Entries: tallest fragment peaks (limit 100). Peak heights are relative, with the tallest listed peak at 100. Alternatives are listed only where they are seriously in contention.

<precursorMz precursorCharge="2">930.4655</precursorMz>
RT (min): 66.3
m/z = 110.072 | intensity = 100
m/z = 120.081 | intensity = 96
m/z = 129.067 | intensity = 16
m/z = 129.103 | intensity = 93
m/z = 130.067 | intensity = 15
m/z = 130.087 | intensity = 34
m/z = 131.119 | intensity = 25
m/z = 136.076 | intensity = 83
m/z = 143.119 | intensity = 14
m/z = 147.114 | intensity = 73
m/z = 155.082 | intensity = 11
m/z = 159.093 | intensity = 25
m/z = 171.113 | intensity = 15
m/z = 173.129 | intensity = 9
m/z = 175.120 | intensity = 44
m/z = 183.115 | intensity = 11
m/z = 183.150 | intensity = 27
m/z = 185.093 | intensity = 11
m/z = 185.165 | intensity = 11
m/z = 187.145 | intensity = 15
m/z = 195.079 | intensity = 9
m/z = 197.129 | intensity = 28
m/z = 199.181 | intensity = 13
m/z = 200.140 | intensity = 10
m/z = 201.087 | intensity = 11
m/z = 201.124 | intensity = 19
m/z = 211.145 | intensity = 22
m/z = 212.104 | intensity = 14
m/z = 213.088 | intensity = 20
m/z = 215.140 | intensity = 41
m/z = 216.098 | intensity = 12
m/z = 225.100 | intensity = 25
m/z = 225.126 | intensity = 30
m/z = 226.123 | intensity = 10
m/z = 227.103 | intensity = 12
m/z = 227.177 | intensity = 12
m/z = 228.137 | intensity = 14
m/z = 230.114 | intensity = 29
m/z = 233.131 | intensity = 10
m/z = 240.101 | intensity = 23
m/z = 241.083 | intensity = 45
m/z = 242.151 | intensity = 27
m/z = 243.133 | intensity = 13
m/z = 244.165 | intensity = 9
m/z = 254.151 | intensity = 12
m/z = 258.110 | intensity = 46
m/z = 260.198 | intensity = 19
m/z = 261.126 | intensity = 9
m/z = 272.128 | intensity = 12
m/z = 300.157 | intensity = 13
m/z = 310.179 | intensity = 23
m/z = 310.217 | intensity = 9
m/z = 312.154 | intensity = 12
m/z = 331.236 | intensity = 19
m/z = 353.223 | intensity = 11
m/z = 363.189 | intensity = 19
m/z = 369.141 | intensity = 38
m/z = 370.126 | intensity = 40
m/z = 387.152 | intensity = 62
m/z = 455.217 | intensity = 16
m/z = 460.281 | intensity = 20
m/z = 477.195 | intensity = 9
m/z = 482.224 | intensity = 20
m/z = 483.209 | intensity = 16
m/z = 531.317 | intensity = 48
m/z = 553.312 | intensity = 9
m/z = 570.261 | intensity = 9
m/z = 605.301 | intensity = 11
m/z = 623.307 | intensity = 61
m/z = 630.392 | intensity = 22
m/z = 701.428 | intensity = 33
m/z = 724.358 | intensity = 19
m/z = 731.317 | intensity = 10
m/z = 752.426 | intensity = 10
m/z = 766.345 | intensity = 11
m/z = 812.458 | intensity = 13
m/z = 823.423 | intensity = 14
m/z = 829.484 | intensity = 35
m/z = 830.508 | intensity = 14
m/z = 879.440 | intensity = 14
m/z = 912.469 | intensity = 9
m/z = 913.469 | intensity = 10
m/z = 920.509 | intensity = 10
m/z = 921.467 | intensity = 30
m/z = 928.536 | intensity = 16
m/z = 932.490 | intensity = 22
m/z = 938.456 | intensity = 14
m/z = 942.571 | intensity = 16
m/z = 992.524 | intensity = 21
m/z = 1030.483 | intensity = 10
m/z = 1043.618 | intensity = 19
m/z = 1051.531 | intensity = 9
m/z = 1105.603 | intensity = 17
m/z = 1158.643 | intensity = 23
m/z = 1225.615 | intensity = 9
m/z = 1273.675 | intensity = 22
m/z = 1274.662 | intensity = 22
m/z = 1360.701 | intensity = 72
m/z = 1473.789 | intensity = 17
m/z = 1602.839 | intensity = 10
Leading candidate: QEEISDDTIQAVAEALK [confident]
PTMs: none; Chemical formula: C78H130N20O32; Calculated monoisotopic mass: 1858.9160 Da; Mass error: +0.2 ppm; Share of listed intensity explained: 42%; Cleavages seen: 15 of 16; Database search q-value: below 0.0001; Neutral mass: 1858.916 Da
What each peak is: 129.103 = y1-H2O+; 130.087 = y1-NH3+; 147.114 = y1+; 230.114 = a2+; 240.101 = b2-H2O+; 241.083 = b2-NH3+; 242.151 = int AVA; 258.110 = b2+; 260.198 = y2+; 272.128 = int AEA; 300.157 = int VAE; 331.236 = y3+; 369.141 = b3-H2O+; 370.126 = b3-NH3+; 387.152 = b3+; 460.281 = y4+; 482.224 = b4-H2O+; 483.209 = b4-NH3+; 531.317 = y5+; 630.392 = y6+; 701.428 = y7+; 812.458 = y8-NH3+; 829.484 = y8+; 921.467 = prec-H2O++; 942.571 = y9+; 1043.618 = y10+; 1158.643 = y11+; 1273.675 = y12+; 1360.701 = y13+; 1473.789 = y14+; 1602.839 = y15+

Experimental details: The sample was digested using trypsin. Fragmented using HCD.